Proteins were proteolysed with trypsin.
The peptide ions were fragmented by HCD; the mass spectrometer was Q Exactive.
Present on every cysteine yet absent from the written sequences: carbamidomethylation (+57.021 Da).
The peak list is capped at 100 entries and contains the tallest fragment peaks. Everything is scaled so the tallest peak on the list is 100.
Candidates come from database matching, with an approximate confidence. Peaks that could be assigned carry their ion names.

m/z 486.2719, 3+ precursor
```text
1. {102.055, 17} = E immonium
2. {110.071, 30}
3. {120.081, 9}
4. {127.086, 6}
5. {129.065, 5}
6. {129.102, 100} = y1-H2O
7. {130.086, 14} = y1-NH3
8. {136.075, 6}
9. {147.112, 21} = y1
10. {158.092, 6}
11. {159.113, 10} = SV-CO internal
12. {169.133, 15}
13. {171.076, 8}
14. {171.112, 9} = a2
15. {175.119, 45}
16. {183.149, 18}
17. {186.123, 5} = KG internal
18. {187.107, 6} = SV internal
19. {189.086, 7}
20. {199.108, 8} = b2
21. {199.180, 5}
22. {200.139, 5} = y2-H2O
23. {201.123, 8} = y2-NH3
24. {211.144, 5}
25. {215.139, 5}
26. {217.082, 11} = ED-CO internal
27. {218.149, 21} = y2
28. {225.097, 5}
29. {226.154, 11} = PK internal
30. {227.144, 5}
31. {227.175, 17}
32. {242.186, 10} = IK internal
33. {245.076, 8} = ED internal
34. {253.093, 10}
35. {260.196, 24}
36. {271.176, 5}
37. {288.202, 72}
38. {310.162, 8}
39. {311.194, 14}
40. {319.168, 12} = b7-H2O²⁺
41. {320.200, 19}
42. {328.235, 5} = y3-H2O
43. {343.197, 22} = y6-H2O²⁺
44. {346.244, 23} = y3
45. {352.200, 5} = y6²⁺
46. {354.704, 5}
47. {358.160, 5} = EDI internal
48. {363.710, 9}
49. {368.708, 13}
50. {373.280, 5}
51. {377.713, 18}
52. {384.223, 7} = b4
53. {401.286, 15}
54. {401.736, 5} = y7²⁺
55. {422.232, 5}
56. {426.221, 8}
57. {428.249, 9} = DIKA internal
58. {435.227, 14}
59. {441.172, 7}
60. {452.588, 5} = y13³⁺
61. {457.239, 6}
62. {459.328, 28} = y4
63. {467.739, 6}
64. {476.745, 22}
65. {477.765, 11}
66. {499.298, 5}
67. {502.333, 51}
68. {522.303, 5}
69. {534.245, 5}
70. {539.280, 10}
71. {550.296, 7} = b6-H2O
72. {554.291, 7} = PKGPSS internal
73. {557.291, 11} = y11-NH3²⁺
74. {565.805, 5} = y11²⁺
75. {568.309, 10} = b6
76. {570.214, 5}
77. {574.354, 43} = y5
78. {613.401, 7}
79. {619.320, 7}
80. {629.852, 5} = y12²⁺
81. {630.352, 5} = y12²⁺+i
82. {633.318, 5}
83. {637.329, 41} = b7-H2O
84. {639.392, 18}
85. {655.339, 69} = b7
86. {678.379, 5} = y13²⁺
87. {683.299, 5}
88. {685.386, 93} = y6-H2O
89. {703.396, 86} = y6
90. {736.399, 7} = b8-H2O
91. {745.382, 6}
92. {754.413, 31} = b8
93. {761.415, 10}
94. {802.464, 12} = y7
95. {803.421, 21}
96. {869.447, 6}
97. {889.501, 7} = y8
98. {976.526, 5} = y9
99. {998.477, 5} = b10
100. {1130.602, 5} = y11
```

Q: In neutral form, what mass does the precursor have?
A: 1455.794 Da, calculated as (m/z − 1.00728) × 3.

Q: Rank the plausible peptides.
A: TPKGPSSVEDIKAK (0.99)